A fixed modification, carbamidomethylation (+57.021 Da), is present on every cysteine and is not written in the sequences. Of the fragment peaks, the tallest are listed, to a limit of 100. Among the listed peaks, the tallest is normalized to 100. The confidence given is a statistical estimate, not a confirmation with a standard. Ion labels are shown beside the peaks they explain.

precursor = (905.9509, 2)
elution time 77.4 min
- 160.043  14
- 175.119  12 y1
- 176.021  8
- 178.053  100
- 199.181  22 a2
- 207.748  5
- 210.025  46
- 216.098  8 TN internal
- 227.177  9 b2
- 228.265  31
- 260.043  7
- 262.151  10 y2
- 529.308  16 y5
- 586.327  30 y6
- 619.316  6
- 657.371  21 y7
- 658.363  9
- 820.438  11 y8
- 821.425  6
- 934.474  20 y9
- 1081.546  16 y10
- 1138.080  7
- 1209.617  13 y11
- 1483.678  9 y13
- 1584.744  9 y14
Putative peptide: ILTNCQFNYAGPGLSR
Confidence: almost certain
Mods: only the fixed ones | Formula: C79H123N23O24S | Monoisotopic mass: 1809.8832 Da | Intensity explained: 46% | Bonds covered: 11 of 15 | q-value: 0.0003 | Order not fixed by the main ion series: N4-C5, P12-L14

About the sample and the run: Taxon: Temnothorax nylanderi. Haemolymph in ammonium bicarbonate, reduced (DTT), alkylated (iodoacetamide), LysC/trypsin digested, C18 StageTip; nanoLC 50 cm C18, 90 min gradient, Orbitrap Exploris 480 Top20 DDA with HCD. The protein sample was treated with trypsin for digestion. Ions fragmented via HCD.